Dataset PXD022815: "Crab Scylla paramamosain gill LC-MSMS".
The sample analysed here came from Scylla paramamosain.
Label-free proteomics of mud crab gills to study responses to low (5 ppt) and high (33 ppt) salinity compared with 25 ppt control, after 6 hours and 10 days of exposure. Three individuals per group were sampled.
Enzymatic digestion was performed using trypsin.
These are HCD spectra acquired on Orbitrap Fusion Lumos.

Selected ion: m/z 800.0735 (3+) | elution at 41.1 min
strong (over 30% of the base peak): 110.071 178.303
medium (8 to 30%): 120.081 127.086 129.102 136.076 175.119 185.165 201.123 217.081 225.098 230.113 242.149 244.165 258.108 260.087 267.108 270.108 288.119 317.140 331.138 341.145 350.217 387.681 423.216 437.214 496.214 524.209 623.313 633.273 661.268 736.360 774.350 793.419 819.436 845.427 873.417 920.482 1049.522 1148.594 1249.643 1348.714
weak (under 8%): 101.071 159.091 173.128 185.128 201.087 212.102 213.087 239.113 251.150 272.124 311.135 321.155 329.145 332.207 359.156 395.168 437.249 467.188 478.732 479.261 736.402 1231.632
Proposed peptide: VLHEAEGHIVTVETM[Oxidation]LGEVYR
Confidence: good
PTMs: oxidation on M15
Elemental formula: C105H168N28O34S
Precursor error: -0.5 ppm
Explained intensity: 50%
Residues whose order the peaks leave open: V1-H3, A5-G7, I9-M15, G17-E18, V19-Y20
Explained peaks:
- 175.12: y1
- 437.25: y3
- 623.31: y5
- 736.40: y6
- 350.22: b3
- 479.26: b4
- 736.36: b7
- 873.42: b8
- 437.21: b8^2
- 321.16: y2-NH3
- 819.44: y7-CH4SO
- 920.48: y8-CH4SO
- 1049.52: y9-CH4SO
- 1148.59: y10-CH4SO
- 1249.64: y11-CH4SO
- 1348.71: y12-CH4SO
- 332.21: b3-H2O
- 185.17: a2
- 845.43: a8
- 258.11: AEG internal
- 395.17: AEGH internal
- 467.19: HEAE internal
- 110.07: imm H
- 136.08: imm Y